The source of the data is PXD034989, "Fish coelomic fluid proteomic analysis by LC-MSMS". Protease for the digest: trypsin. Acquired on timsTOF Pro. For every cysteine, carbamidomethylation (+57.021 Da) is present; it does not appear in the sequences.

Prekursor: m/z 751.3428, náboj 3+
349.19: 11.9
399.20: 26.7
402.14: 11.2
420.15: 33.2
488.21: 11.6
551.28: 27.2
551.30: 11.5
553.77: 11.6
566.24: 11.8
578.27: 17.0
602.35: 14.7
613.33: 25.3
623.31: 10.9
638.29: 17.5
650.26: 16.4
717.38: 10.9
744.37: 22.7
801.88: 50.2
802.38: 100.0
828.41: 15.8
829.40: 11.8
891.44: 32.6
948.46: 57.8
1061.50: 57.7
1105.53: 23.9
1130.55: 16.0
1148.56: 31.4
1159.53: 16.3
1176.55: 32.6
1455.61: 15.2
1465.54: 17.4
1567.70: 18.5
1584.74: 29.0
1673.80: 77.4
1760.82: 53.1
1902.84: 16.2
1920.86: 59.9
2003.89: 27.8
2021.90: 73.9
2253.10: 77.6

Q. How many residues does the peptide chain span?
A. Its length is 20 residues.

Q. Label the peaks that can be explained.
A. {"399.20": "y3", "613.33": "y5", "744.37": "y6", "891.44": "y7", "948.46": "y8", "1176.55": "y10", "801.88": "y14^2+", "1673.80": "y15", "1760.82": "y16", "1920.86": "y17", "2021.90": "y18", "650.26": "b6", "1159.53": "y10-NH3", "1584.74": "y14-H2O", "1902.84": "y17-H2O", "2003.89": "y18-H2O", "420.15": "int(TCSA)"}

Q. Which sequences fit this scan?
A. MVTCSAPTDINNGFMTIHDK (0.99)

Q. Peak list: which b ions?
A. b6.

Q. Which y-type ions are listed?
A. y3, y5, y6, y7, y8, y10, y14, y15, y16, y17 and y18.